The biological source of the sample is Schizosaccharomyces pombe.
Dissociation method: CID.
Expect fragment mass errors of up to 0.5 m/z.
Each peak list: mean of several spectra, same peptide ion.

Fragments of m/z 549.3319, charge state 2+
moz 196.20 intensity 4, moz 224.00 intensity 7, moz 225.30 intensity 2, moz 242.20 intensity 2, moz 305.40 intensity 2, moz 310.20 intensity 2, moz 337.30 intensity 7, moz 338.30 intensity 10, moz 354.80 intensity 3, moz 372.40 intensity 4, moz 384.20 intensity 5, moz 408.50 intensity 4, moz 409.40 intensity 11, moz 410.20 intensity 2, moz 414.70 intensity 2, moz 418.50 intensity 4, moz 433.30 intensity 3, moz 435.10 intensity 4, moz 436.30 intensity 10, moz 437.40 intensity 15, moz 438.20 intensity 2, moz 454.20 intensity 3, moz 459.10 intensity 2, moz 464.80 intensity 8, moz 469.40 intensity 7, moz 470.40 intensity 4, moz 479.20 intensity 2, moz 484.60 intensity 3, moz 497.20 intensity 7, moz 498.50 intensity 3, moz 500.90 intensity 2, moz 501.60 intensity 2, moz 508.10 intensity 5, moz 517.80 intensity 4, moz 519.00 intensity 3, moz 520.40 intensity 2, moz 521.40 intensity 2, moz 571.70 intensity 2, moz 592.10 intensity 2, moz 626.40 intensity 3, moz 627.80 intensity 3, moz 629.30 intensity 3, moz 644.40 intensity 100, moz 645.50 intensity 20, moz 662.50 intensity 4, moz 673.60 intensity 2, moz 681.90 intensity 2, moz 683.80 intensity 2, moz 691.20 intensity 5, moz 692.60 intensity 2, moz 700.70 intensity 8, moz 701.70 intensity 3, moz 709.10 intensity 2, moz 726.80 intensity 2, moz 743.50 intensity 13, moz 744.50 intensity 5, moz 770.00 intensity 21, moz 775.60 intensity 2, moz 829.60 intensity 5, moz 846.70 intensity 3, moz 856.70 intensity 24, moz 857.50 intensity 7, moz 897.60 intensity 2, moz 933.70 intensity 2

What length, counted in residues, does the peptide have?
Residues: 10.

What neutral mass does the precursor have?
Take the m/z, subtract 1.00728, multiply what remains by 2, and you get 1096.649 Da.

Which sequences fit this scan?
QLLVPELASK [99%]

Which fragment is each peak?
225.30 [b2-NH3] | 305.40 [y3] | 337.30 [b3-H2O] | 338.30 [b3-NH3] | 418.50 [y4] | 436.30 [b4-H2O] | 437.40 [b4-NH3] | 438.20 [b4-NH3 M+1] | 626.40 [y6-H2O] | 644.40 [y6] | 645.50 [y6 M+1] | 662.50 [b6-H2O] | 743.50 [y7] | 744.50 [y7 M+1] | 775.60 [b7-H2O] | 846.70 [b8-H2O] | 856.70 [y8] | 933.70 [b9-H2O]

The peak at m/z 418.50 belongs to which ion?
m/z 418.50: y4, the last 4 residues (LASK), charge 1+.

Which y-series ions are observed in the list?
y3, y4, y6, y7 and y8.